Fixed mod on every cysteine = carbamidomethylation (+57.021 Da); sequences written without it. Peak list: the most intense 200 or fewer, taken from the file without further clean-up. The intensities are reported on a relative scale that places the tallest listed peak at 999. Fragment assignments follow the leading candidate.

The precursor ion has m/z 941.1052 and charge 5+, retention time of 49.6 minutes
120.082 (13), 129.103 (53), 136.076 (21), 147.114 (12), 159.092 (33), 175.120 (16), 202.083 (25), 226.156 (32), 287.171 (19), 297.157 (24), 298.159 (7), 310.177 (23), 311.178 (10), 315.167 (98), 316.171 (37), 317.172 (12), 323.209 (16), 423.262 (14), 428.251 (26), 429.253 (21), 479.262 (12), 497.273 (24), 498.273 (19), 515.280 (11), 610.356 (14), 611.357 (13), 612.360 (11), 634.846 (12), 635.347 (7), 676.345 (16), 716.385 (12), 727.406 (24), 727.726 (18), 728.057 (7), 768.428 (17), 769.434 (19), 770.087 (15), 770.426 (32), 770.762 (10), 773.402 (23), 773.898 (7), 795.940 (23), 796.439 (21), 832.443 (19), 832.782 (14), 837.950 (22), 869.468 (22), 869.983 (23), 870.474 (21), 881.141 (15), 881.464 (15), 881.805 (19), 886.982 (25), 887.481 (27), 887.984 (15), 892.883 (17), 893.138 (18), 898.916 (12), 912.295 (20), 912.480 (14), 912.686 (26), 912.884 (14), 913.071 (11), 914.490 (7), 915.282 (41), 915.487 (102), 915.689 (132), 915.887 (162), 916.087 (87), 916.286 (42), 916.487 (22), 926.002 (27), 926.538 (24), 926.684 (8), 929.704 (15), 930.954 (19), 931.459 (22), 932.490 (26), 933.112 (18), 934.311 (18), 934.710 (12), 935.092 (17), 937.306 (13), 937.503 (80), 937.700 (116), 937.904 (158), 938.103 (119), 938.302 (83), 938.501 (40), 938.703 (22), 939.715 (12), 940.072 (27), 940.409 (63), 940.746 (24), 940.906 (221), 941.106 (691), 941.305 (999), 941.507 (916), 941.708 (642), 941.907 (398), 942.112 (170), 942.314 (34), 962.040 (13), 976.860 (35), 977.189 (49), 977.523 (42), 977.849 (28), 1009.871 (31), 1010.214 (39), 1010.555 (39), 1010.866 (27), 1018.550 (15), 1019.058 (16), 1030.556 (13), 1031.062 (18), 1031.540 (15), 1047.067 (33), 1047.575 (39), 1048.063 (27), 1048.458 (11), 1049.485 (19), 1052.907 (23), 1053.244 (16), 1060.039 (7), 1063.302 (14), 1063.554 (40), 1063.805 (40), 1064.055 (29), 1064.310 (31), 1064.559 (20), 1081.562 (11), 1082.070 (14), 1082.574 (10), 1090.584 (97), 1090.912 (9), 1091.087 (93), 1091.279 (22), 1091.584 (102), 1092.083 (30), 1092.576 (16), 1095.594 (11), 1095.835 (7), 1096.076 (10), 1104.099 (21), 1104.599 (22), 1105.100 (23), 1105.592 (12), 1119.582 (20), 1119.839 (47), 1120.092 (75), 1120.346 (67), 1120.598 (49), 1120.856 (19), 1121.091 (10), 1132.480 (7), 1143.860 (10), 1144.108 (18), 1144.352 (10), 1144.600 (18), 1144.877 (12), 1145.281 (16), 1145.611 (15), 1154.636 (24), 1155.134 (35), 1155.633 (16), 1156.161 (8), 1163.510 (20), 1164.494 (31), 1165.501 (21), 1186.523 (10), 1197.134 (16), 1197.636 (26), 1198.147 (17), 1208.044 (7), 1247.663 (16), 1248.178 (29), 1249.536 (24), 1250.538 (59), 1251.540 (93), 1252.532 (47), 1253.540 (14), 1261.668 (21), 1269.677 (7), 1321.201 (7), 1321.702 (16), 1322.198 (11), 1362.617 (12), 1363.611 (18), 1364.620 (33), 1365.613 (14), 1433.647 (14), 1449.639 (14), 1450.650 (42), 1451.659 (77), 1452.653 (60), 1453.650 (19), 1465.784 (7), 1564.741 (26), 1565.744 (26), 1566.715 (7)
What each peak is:
m/z 175.12: y1
m/z 727.41: y12²⁺
m/z 795.94: y13²⁺
m/z 869.47: y14²⁺
m/z 926.00: y15²⁺
m/z 1018.55: y17²⁺
m/z 1047.07: y18²⁺
m/z 1090.58: y19²⁺
m/z 1154.64: y20²⁺
m/z 770.09: y20³⁺
m/z 1247.66: y21²⁺
m/z 1321.20: y22²⁺
m/z 881.14: y22³⁺
m/z 976.86: y25³⁺
m/z 1009.87: y26³⁺
m/z 915.28: y39⁵⁺
m/z 226.16: b2
m/z 323.21: b3
m/z 634.85: b11²⁺
m/z 716.39: b12²⁺
m/z 773.40: b13²⁺
m/z 886.98: b15²⁺
m/z 1030.56: b18²⁺
m/z 1104.10: b19²⁺
m/z 1197.13: b20²⁺
m/z 770.43: y6-H2O
m/z 926.54: y7-H2O
m/z 1081.56: y19-H2O²⁺
m/z 1095.59: b19-NH3²⁺
m/z 937.31: precursor-H2O⁵⁺
m/z 937.50: precursor-NH3⁵⁺
m/z 940.91: precursor⁵⁺
m/z 316.17: int LMA
m/z 120.08: imm(F)
m/z 136.08: imm(Y)
m/z 159.09: imm(W)
m/z 317.17: int LMA isotope
m/z 635.35: b11²⁺ isotope
m/z 773.90: b13²⁺ isotope
m/z 796.44: y13²⁺ isotope
m/z 887.48: b15²⁺ isotope
m/z 887.98: b15²⁺ 2nd isotope
m/z 915.49: y39⁵⁺ isotope
m/z 915.69: y39⁵⁺ 2nd isotope
m/z 915.89: y39⁵⁺ 3rd isotope
m/z 937.70: precursor-NH3⁵⁺ isotope
m/z 937.90: precursor-NH3⁵⁺ 2nd isotope
m/z 938.10: precursor-NH3⁵⁺ 3rd isotope
m/z 941.11: precursor⁵⁺ isotope
m/z 941.31: precursor⁵⁺ 2nd isotope
m/z 941.51: precursor⁵⁺ 3rd isotope
m/z 977.19: y25³⁺ isotope
m/z 977.52: y25³⁺ 2nd isotope
m/z 977.85: y25³⁺ 3rd isotope
m/z 1010.21: y26³⁺ isotope
m/z 1010.56: y26³⁺ 2nd isotope
m/z 1019.06: y17²⁺ isotope
m/z 1031.06: b18²⁺ isotope
m/z 1047.58: y18²⁺ isotope
m/z 1082.07: y19-H2O²⁺ isotope
m/z 1082.57: y19-H2O²⁺ 2nd isotope
m/z 1091.09: y19²⁺ isotope
m/z 1091.58: y19²⁺ 2nd isotope
m/z 1092.08: y19²⁺ 3rd isotope
m/z 1104.60: b19²⁺ isotope
m/z 1105.10: b19²⁺ 2nd isotope
m/z 1105.59: b19²⁺ 3rd isotope
m/z 1155.13: y20²⁺ isotope
m/z 1155.63: y20²⁺ 2nd isotope
m/z 1197.64: b20²⁺ isotope
m/z 1198.15: b20²⁺ 2nd isotope
m/z 1321.70: y22²⁺ isotope
m/z 1322.20: y22²⁺ 2nd isotope
Peptide matches:
  KPPKPQLMANYYNKVSTVFWKSGNALFHASTLHRLYHLSR via the M+1 peak (0.90)
Mods: none
Chemical formula: C218H331N61O54S
Calculated monoisotopic mass: 4699.4751 Da
Protein: Eukaryotic translation initiation factor 3 subunit A (EIF3A, Q14152)
Protein's organism: Homo sapiens
Observed mass: 4700.490 Da (M+1 peak)
Order taken from the database: K4-Y11, S16-V18, N24-A25, A29-S39

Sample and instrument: Sample organism: Homo sapiens. Digest: trypsin. Ions fragmented via HCD.